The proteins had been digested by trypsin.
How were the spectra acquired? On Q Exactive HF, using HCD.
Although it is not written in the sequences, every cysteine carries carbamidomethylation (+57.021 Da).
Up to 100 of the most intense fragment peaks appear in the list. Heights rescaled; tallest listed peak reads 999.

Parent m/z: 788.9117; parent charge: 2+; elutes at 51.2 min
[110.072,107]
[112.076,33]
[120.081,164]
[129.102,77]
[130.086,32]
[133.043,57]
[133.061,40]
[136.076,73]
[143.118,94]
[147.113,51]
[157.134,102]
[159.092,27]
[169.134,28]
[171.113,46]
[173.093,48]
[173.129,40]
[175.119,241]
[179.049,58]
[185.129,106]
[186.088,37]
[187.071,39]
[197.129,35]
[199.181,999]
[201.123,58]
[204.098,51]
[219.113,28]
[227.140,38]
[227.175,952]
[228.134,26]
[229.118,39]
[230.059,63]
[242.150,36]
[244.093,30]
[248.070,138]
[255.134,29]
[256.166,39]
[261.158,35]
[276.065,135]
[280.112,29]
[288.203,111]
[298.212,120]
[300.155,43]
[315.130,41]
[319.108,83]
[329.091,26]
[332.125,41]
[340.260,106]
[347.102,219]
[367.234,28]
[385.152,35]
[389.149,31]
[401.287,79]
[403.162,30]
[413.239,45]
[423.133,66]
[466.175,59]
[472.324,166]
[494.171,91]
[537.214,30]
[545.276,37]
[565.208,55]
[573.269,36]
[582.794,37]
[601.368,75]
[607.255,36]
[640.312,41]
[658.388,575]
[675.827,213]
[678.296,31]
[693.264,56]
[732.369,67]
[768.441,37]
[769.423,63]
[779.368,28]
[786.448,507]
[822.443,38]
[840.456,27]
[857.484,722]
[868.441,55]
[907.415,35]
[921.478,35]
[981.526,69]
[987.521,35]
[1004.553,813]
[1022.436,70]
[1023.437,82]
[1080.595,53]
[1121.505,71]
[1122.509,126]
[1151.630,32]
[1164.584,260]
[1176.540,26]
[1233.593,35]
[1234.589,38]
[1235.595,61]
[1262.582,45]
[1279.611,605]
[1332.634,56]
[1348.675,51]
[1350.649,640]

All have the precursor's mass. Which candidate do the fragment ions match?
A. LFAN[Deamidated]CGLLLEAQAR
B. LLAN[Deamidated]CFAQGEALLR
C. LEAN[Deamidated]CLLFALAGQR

LLAN[Deamidated]CFAQGEALLR, option B.

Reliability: 99%
Fragment assignments:
a2: 199.18
b2: 227.18
y9: 1004.55
y8: 857.48
y12: 1350.65
y11: 1279.61
y6: 658.39
y7: 786.45
y10: 1164.58
y1: 175.12
int AN[Deamidated]C: 347.10
y12^2: 675.83
y4: 472.32
immonium F: 120.08
int N[Deamidated]C-28: 248.07
int N[Deamidated]C: 276.07
b3: 298.21
y2: 288.20
int LA: 185.13
int LA-28: 157.13
int AN[Deamidated]CF: 494.17
y3: 401.29
y5: 601.37
y13^2: 732.37
int N[Deamidated]CF: 423.13
y7-17: 769.42
immonium C(cam): 133.04
y12-18: 1332.63
b4: 413.24
y11-17: 1262.58
int LAN[Deamidated]: 300.16
int QGE: 315.13
y11^2: 640.31
int AN[Deamidated]: 187.07
y10^2: 582.79
y7-18: 768.44
a5: 545.28
int QG: 186.09
b5: 573.27
y9-17: 987.52
int FA: 219.11
y8-17: 840.46
b11: 1176.54